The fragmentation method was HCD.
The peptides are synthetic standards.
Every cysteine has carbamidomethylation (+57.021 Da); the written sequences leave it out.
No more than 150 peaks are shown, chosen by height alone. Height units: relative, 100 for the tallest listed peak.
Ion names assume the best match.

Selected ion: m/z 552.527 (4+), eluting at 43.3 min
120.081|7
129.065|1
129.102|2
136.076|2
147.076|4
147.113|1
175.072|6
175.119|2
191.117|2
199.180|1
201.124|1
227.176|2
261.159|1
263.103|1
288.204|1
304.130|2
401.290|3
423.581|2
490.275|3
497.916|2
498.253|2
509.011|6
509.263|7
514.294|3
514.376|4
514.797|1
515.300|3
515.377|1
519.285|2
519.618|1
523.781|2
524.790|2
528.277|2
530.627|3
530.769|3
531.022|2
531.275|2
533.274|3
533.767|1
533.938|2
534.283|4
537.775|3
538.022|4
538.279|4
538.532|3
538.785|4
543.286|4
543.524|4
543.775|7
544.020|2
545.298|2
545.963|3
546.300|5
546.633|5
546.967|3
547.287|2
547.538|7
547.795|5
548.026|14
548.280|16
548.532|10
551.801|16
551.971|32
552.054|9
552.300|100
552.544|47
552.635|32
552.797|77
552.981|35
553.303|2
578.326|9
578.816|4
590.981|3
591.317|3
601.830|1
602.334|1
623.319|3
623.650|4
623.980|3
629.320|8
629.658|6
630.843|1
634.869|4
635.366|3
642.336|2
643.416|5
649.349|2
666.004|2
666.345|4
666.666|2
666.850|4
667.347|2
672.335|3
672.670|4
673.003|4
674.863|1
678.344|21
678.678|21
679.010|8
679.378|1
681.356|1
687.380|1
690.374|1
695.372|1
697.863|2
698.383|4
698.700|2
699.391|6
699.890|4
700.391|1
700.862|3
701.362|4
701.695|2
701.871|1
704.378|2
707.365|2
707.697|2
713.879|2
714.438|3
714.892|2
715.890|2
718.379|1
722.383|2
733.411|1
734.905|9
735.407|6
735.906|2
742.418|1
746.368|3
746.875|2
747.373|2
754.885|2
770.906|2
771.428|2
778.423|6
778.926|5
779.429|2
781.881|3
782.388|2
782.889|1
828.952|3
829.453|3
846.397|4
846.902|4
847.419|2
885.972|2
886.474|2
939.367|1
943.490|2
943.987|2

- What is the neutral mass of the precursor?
  2206.079 Da, found by subtracting 1.00728 from the m/z and multiplying the difference by 4.

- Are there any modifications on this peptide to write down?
  No, there is none to report.

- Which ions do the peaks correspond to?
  {"175.119": "y1", "514.294": "y8^2+", "578.326": "y9^2+", "634.869": "y10^2+", "423.581": "y10^3+", "699.391": "y11^2+", "734.905": "y12^2+", "490.275": "y12^3+", "778.423": "y13^2+", "519.285": "y13^3+", "828.952": "y14^2+", "885.972": "y15^2+", "590.981": "y15^3+", "943.490": "y16^2+", "629.320": "y16^3+", "678.344": "y17^3+", "509.011": "y17^4+", "707.365": "y18^3+", "530.769": "y18^4+", "175.072": "b2", "939.367": "b9", "690.374": "y11-18^2+", "304.130": "b3-18", "147.076": "a2", "548.026": "precursor-18^4+", "548.280": "precursor-17^4+", "261.159": "int FL", "263.103": "int FD", "120.081": "immonium F", "509.263": "y17^4+ isotope", "514.797": "y8^2+ isotope", "519.618": "y13^3+ isotope", "531.022": "y18^4+ isotope", "531.275": "y18^4+ 2nd isotope", "548.532": "precursor-17^4+ isotope", "591.317": "y15^3+ isotope", "629.658": "y16^3+ isotope", "635.366": "y10^2+ isotope", "678.678": "y17^3+ isotope", "679.010": "y17^3+ 2nd isotope", "699.890": "y11^2+ isotope", "700.391": "y11^2+ 2nd isotope", "707.697": "y18^3+ isotope", "735.407": "y12^2+ isotope", "735.906": "y12^2+ 2nd isotope", "778.926": "y13^2+ isotope", "779.429": "y13^2+ 2nd isotope", "829.453": "y14^2+ isotope", "886.474": "y15^2+ isotope", "943.987": "y16^2+ isotope"}

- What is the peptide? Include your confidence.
  SSFDNTSAEIQFLRGHLER (confident)